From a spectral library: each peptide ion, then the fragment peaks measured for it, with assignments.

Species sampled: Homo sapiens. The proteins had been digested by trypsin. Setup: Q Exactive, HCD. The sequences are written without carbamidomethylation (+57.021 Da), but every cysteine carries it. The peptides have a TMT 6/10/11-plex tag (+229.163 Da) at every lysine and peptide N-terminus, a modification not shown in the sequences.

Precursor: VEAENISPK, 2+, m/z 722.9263
    173.150|4%
    175.119|3%
    176.160|2%
    186.153|3%
    188.159|3%
    219.078|2%
    229.167|2%
    230.170|100% <whole tag>
    230.182|2%
    248.180|15%
    269.779|2%
    272.088|3%
    301.243|20% <a1>
    304.841|2%
    313.245|3%
    316.200|3%
    319.210|3%
    329.239|24% <b1>
    343.705|2%
    344.210|2%
    376.276|29% <y1>
    385.723|12%
    392.214|4%
    398.287|2%
    402.083|2%
    430.286|4% <a2>
    456.740|2%
    458.281|32% <b2>
    473.328|78% <y2>
    488.692|2%
    501.323|4% <a3>
    513.646|2%
    523.116|2%
    529.319|16% <b3>
    542.349|3% <y3-H2O>
    560.360|33% <y3>
    604.386|8%
    629.383|13%
    630.363|3% <a4>
    658.360|22% <b4>
    673.369|2%
    673.446|9% <y4>
    690.889|13%
    713.918|3% <parent-H2O++>
    714.412|12% <parent-NH3++>
    719.415|3%
    744.409|9% <a5>
    770.456|3% <y5-NH3>
    772.403|43% <b5>
    783.422|3%
    787.488|10% <y5>
    857.495|3% <a6>
    885.487|32% <b6>
    905.482|3%
    916.530|4% <y6>
    919.144|2%
    954.504|3% <b7-H2O>
    966.543|3%
    972.519|18% <b7>
    987.563|7% <y7>
    1116.616|9% <y8>
    1286.718|8%
    1287.721|20%
    1289.722|13%
Assignment confidence: near certain

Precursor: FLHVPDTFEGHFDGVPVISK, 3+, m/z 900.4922
    120.081|8% <Imm-F>
    167.093|9% <int. GH-CO>
    169.134|9% <int. VP-CO>
    195.088|7% <int. GH>
    197.129|9% <int. VP>
    215.139|5%
    230.171|57% <whole tag>
    248.181|6%
    296.125|5% <int. PDT-H2O>
    314.135|5% <int. PDT>
    314.195|7% <b3++>
    349.244|8% <a1>
    376.276|42% <y1>
    377.239|25% <b1>
    378.131|6%
    433.298|4%
    445.208|4%
    457.183|5% <int. GHFD>
    462.330|7% <a2>
    463.219|10%
    463.308|38% <y2>
    473.203|5%
    490.324|36% <b2>
    491.213|8%
    510.774|4%
    511.285|5% <b7-H2O++>
    528.257|4%
    539.340|28%
    574.252|13%
    576.393|28% <y3>
    592.264|5%
    593.268|6%
    596.362|4%
    599.389|20% <a3>
    613.271|4%
    627.383|64% <b3>
    631.274|9%
    647.268|5% <int. PDTFEG>
    654.365|6%
    658.349|7% <b9++>
    675.458|7% <y4>
    686.861|9% <b10++>
    698.458|9% <a4>
    726.452|64% <b4>
    741.392|17%
    754.504|4% <y5-H2O>
    755.390|10% <b11++>
    756.330|7%
    761.355|9%
    772.515|100% <y5>
    784.325|5%
    886.441|10% <b13++>
    909.490|36%
    910.494|38%
    914.947|9% <b14++>
    928.606|12% <y7>
    938.534|12% <b6>
    1020.527|7%
    1043.629|7% <y8>
    1046.424|6%
    1103.446|6%
    1190.712|7% <y9>
    1315.692|5% <b9>
    1372.715|12% <b10>
Assignment confidence: near certain